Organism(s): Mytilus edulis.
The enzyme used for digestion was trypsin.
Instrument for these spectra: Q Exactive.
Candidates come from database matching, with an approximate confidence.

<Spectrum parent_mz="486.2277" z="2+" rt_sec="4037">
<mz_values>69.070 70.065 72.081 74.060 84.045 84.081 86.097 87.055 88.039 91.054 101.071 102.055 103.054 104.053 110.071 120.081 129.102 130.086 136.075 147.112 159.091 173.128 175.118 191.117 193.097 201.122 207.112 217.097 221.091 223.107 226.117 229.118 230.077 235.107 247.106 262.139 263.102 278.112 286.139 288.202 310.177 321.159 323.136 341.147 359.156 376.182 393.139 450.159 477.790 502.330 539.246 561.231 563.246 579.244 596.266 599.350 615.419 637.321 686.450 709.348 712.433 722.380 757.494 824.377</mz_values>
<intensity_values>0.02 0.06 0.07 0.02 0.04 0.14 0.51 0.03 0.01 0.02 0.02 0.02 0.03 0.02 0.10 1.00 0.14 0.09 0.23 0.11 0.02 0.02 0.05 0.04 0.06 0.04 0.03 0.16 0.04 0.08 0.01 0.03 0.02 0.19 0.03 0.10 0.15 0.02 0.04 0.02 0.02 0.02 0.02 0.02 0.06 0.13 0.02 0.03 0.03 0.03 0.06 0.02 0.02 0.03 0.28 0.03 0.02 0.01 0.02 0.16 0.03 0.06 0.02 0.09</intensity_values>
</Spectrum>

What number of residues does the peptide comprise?
A total of 8 residues.

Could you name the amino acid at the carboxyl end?
Residue: lysine (K).

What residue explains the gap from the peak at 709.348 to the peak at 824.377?
The spacing of 115.029 matches aspartate (D), whose residue mass is 115.027.

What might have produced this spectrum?
FDIGYNDK 0.99

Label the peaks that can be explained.
120.081 (imm F); 86.097 (imm L/I); 596.266 (b5); 136.075 (imm Y); 235.107 (a2); 709.348 (y6); 263.102 (b2); 84.081 (imm K-NH3); 129.102 (y1-H2O); 376.182 (b3); 147.112 (y1); 262.139 (y2); 824.377 (y7); 130.086 (y1-NH3); 539.246 (y4); 359.156 (y3-NH3); 193.097 (internal GY-CO); 201.122 (internal DI-CO); 286.139 (internal DIG); 221.091 (internal GY); 450.159 (internal GYND); 87.055 (imm N); 579.244 (y5-NH3); 229.118 (internal DI); 278.112 (internal YN); 230.077 (internal ND); 393.139 (internal YND); 88.039 (imm D)

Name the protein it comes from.
Transmembrane 9 superfamily member (MEDL_48624, A0A8S3TRA1), residues 154 to 161.

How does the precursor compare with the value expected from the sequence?
The error is +1.3 ppm, given a calculated m/z of 486.2271.

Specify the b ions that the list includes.
b2, b3 and b5.